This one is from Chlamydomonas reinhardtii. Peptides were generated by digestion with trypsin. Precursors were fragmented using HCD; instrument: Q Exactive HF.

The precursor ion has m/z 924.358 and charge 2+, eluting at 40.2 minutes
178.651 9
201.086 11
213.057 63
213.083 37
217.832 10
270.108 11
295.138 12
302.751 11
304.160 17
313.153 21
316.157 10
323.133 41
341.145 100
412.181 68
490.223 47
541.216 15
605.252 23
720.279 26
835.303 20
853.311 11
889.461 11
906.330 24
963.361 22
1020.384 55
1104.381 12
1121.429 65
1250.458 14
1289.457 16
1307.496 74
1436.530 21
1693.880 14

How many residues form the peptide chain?
Number of residues: 19.

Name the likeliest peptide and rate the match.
{"[Gln->pyro-Glu]-QASAAEGETGGADDDGEER": "near certain, 99%"}

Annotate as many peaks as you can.
int AE at 201.086, b3+ at 270.108, y2+ at 304.160, b4-H2O+ at 323.133, b4+ at 341.145, b5+ at 412.181, y4+ at 490.223, b6+ at 541.216, y5+ at 605.252, y6+ at 720.279, y7+ at 835.303, y8+ at 906.330, y9+ at 963.361, y10+ at 1020.384, y11+ at 1121.429, y12+ at 1250.458, y13+ at 1307.496, y14+ at 1436.530

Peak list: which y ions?
y2, y4, y5, y6, y7, y8, y9, y10, y11, y12, y13 and y14.

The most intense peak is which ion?
The identity of the m/z 341.145 peak is b4+: the first 4 residues (QASA), charge 1+.